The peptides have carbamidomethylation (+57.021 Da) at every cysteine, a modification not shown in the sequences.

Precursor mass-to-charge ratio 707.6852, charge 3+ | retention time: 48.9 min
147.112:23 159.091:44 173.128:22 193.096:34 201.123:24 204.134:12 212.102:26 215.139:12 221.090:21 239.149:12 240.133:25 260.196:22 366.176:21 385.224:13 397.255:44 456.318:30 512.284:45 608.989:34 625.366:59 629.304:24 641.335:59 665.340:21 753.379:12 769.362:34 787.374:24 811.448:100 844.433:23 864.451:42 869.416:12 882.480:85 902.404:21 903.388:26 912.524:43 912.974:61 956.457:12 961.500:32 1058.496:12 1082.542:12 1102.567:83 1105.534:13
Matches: {"QKEQFSDGVGYAWIDHLK": "90%"}
Elemental formula: C97H141N25O29; Mass error: +0.5 ppm; Cleavages seen: 8 of 17; Protein's organism: Toxoplasma gondii; Measured neutral mass: 2120.034 Da; Residues whose order the peaks leave open: Q1-V9, G10-Y11
Labelled peaks: 811.448 y6, 882.480 y7, 1102.567 y9, 625.366 y5, 512.284 y4, 397.255 y3, 159.091 immonium W, 193.096 internal GY-CO, 903.388 b8-NH3, 240.133 b2-NH3, 147.112 y1, 260.196 y2, 366.176 b6-NH3++, 221.090 internal GY, 902.404 b8-H2O, 239.149 b2-H2O, 1058.496 b10-H2O

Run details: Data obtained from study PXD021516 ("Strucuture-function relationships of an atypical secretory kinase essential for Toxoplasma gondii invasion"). Species of origin: Toxoplasma gondii GT1. RON4 immunoprecipitate run into SDS-PAGE gel, in-gel trypsin digestion, nanoLC (Easy nLC 1000, C18) on Q Exactive Plus Orbitrap. Protease for the digest: trypsin. MS/MS acquired on Q Exactive Plus.